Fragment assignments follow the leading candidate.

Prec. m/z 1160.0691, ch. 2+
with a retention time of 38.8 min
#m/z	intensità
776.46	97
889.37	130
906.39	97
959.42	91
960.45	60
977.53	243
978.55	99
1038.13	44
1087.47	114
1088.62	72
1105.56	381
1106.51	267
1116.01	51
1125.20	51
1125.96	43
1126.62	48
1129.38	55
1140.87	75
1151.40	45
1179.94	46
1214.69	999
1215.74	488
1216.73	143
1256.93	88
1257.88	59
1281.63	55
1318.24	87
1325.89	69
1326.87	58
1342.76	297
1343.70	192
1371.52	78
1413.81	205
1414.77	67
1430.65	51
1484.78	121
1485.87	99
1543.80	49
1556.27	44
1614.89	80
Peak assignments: 776.46 = y6, 889.37 = b8-NH3 or y7, 906.39 = b8, 959.42 = b9-H2O, 977.53 = b9, 978.55 = b9 13C, 1087.47 = b10-H2O, 1105.56 = b10, 1106.51 = b10 13C, 1214.69 = y10, 1215.74 = y10 13C, 1342.76 = y11, 1343.70 = y11 13C, 1413.81 = y12, 1414.77 = y12 13C, 1430.65 = b13, 1484.78 = y13, 1485.87 = y13 13C, 1543.80 = b14
Interpretation: GFTDWVEAAQPDILC[Carbamidomethyl]LQEVK 90%
Modified residues: carbamidomethylation on C15 | Molecular formula: C104H159N25O33S | Mass error: -0.7 ppm | Matched intensity: 75% | Residues whose order the peaks leave open: G1-E7, P11-I13, C15-K20

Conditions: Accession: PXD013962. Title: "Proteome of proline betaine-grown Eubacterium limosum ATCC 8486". Sample origin: Eubacterium limosum. Conditions of this sample: strain: ATCC 8486; material: cells; medium: defined medium with 50 mM proline betaine; treatment: growth substrate proline betaine. Proteins were digested with trypsin. MS/MS acquired on Orbitrap Fusion. Expect fragment mass errors of up to 0.5 m/z.